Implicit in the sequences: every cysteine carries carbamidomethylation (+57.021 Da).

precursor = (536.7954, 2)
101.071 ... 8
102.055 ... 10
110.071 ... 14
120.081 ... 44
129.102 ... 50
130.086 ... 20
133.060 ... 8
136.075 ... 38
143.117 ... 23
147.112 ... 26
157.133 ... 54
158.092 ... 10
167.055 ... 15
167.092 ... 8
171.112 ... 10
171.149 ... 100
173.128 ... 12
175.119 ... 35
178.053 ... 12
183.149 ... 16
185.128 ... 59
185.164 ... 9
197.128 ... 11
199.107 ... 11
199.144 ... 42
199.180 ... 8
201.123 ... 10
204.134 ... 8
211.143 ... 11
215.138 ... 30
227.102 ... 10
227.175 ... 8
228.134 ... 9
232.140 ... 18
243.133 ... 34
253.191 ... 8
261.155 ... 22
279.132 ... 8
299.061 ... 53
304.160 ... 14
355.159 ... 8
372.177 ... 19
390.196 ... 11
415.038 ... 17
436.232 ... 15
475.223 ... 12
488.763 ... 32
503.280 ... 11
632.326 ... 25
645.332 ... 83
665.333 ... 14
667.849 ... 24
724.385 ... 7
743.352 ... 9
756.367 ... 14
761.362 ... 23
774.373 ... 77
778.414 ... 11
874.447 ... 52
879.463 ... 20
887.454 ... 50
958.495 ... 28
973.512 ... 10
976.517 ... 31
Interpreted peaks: E immonium (102.055), y1-H2O (129.102), y1-NH3 (130.086), y1 (147.112), a2 (171.149), b2 (199.144), y2 (261.155), y6-H2O++ (372.177), y3 (390.196), y4 (503.280), y5 (632.326), y6-H2O (743.352), y6 (761.362), y7 (874.447), y8 (973.512)
Possible sequences:
- VVLEELENK (0.99)
Chemical formula: C47H81N11O17 | Calculated mass: 1071.5812 Da | Error: -4.6 ppm | Cleavages seen: 8 of 8 | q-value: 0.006 | Neutral mass: 1071.576 Da | Order taken from the database: none

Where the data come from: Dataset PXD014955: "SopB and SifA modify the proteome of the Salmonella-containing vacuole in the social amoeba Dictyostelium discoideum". Species listed for the study: Dictyostelium discoideum and Salmonella enterica subsp. enterica serovar Typhimurium str. 14028S. Recorded for this sample: fraction: gel slice 6. The enzyme used for digestion was trypsin. The instrument in this experiment was Q Exactive; ions were fragmented by HCD.